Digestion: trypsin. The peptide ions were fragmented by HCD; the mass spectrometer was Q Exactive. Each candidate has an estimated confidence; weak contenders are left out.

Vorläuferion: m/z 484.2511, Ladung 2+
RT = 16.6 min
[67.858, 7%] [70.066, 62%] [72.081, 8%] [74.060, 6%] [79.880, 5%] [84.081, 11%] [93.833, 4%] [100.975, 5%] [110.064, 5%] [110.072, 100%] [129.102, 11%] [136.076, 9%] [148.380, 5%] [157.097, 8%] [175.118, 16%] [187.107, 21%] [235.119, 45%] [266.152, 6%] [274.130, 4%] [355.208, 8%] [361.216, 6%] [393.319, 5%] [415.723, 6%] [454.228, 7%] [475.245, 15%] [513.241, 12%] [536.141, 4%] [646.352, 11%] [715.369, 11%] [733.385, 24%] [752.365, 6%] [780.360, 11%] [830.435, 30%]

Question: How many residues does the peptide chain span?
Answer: Residue count: 9.

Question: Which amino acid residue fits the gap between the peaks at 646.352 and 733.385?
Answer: A difference of 87.033 is observed; it matches serine (S), residue mass 87.032.

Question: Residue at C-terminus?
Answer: Arginine, written R.

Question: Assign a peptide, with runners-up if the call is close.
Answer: {"HPSVGESVR": "secure, 99%"}

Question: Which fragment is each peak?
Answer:
imm(P): 70.07
imm(V): 72.08
imm(H): 110.07
internal-VG-CO: 129.10
internal-VG: 157.10
y1+: 175.12
internal-SV: 187.11
b2+: 235.12
y3+: 361.22
y8++: 415.72
parent-H2O++: 475.25
y6+: 646.35
y7-H2O+: 715.37
y7+: 733.39
y8+: 830.44

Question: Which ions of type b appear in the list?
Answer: b2.

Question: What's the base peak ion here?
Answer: Peak at m/z 110.072, assigned imm(H): the immonium ion of histidine.